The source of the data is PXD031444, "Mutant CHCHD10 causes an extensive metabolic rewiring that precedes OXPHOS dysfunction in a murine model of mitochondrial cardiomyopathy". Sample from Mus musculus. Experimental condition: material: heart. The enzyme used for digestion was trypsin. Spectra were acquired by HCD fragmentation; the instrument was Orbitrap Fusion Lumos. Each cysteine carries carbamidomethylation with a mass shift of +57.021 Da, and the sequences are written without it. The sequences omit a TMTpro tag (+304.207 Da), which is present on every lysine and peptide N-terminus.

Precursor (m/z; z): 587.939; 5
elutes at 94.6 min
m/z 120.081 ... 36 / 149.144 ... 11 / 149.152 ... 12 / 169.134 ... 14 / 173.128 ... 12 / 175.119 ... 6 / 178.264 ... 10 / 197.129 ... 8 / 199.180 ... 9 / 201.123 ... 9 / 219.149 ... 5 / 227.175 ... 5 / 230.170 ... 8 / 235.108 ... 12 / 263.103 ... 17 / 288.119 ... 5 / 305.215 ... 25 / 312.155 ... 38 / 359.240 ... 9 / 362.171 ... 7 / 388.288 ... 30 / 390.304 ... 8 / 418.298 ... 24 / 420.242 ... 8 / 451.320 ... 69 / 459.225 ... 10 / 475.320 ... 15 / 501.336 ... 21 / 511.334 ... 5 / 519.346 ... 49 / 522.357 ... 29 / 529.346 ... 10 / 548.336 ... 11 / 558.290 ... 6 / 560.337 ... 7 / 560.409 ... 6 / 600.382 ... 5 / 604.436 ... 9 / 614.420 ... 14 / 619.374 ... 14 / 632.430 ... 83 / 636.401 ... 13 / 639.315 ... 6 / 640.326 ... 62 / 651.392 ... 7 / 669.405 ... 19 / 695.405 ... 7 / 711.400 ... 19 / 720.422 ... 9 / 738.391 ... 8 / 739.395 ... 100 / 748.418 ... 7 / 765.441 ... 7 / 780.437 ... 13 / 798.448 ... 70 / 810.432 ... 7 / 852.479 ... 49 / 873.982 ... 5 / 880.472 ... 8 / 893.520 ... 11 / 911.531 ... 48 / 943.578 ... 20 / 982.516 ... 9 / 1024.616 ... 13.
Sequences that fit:
* ITLPVDFVTADKFDENAK (confidence 99%)
Modifications: only the fixed ones; Formula: C116[13C]21H218N24[15N]6O39; Monoisotopic mass: 2934.6524 Da; Cleavages seen: 10 of 17; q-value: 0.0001; Neutral mass: 2934.659 Da
Fragment ions:
632.430 b(3)
451.320 y(1)
519.346 b(2)
312.155 internal-PVD
120.081 imm(F)
522.357 y(2)
305.215 intact tag
418.298 b(1)
501.336 b(2)-H2O
943.578 b(6)
619.374 y(3)-NH3
614.420 b(3)-H2O
636.401 y(3)
459.225 internal-PVDF
720.422 internal-TADK
604.436 a(3)
880.472 y(5)
390.304 a(1)
748.418 y(4)-NH3
362.171 internal-VDF
765.441 y(4)
810.432 internal-DKFD
695.405 internal-DKF
558.290 internal-PVDFV
873.982 y(10)(2+)
288.119 internal-TAD